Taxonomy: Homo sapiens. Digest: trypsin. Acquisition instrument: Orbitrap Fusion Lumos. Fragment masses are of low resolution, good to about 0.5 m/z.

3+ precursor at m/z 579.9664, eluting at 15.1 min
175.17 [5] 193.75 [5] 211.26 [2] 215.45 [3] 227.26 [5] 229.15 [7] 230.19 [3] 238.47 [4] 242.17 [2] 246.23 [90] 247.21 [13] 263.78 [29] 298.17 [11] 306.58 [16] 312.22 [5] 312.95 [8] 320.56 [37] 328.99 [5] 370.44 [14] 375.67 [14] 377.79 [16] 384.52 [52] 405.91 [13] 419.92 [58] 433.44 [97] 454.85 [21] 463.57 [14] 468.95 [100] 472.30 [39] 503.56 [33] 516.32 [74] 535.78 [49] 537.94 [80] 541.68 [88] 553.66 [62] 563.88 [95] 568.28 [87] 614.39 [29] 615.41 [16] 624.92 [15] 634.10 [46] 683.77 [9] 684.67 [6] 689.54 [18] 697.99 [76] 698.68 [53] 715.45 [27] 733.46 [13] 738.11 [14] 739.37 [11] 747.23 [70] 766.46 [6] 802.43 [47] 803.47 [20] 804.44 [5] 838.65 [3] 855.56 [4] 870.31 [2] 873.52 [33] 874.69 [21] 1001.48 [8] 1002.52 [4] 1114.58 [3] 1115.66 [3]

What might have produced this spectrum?
#1 [+229.1629]-RAS[+79.9663]LQASTAAPEAR	0.99

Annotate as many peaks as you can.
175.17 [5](y1) 193.75 [5](b1 2+) 211.26 [2](?) 215.45 [3](?) 227.26 [5](?) 229.15 [7](?) 230.19 [3](?) 238.47 [4](?) 242.17 [2](?) 246.23 [90](y2) 247.21 [13](?) 263.78 [29](b3-H3PO4 2+) 298.17 [11](?) 306.58 [16](?) 312.22 [5](?) 312.95 [8](b3 2+) 320.56 [37](b4-H3PO4 2+) 328.99 [5](?) 370.44 [14](?) 375.67 [14](?) 377.79 [16](?) 384.52 [52](b5-H3PO4 2+) 405.91 [13](?) 419.92 [58](b6-H3PO4 2+) 433.44 [97](b5 2+) 454.85 [21](?) 463.57 [14](b7-H3PO4 2+) 468.95 [100](b6 2+) 472.30 [39](y4) 503.56 [33](?) 516.32 [74](?) 535.78 [49](?) 537.94 [80](?) 541.68 [88](?) 553.66 [62](?) 563.88 [95](?) 568.28 [87](?) 614.39 [29](y6) 615.41 [16](y6 M+1) 624.92 [15](b10-H2O 2+) 634.10 [46](b10 2+) 683.77 [9](?) 684.67 [6](?) 689.54 [18](?) 697.99 [76](b12-H3PO4 2+) 698.68 [53](?) 715.45 [27](y7) 733.46 [13](b13-H3PO4 2+) 738.11 [14](b12-H2O 2+) 739.37 [11](?) 747.23 [70](b12 2+) 766.46 [6](?) 802.43 [47](y8) 803.47 [20](y8 M+1) 804.44 [5](?) 838.65 [3](b6-H3PO4) 855.56 [4](y9-H2O) 870.31 [2](?) 873.52 [33](y9) 874.69 [21](y9 M+1) 1001.48 [8](y10) 1002.52 [4](y10 M+1) 1114.58 [3](y11) 1115.66 [3](?)